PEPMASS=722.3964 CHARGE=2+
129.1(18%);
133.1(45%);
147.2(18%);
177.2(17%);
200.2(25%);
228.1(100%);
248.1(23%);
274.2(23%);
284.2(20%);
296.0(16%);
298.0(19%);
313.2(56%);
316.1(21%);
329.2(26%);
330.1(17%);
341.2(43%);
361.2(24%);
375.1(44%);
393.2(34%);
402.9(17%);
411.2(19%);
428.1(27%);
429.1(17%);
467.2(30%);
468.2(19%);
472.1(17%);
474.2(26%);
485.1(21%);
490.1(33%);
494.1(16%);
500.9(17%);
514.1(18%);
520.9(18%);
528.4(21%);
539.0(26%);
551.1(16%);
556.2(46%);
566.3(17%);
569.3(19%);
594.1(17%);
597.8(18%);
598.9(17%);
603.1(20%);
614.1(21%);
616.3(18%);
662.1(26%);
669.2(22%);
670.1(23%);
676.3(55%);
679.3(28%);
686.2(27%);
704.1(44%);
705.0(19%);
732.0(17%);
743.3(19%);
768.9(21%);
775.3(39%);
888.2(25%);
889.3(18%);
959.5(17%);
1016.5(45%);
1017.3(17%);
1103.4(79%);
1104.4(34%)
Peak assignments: 147.2 = y(1), 248.1 = y(2), 361.2 = y(3), 490.1 = y(4), 676.3 = y(5), 775.3 = y(6), 888.2 = y(7), 959.5 = y(8), 1016.5 = y(9), 1103.4 = y(10), 228.1 = b(2), 341.2 = b(3), 428.1 = b(4), 485.1 = b(5), 556.2 = b(6), 669.2 = b(7), 472.1 = y(4)-H2O, 411.2 = b(4)-NH3, 467.2 = b(5)-H2O, 200.2 = a(2), 313.2 = a(3), 1017.3 = y(9) M+1, 1104.4 = y(10) M+1
Plausible peptides:
1. [+42.0106]-ANISGALVWELTK	firm
Modifications: acetylation on the N-terminus
Theoretical neutral mass: 1442.7769 Da
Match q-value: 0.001
Protein: 60S ribosomal protein L28, putative (PBANKA_0906500, A0A509AJD2)
Species: Plasmodium berghei
Precursor neutral mass: 1442.778 Da
Order taken from the database: A1-N2

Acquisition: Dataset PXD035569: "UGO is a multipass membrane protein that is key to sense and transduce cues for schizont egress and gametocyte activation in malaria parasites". The origin of the sample is Plasmodium berghei ANKA. Protease used: trypsin. Instrument: Orbitrap Fusion Lumos. Fragments were measured at unit resolution, so match them within 0.5 m/z.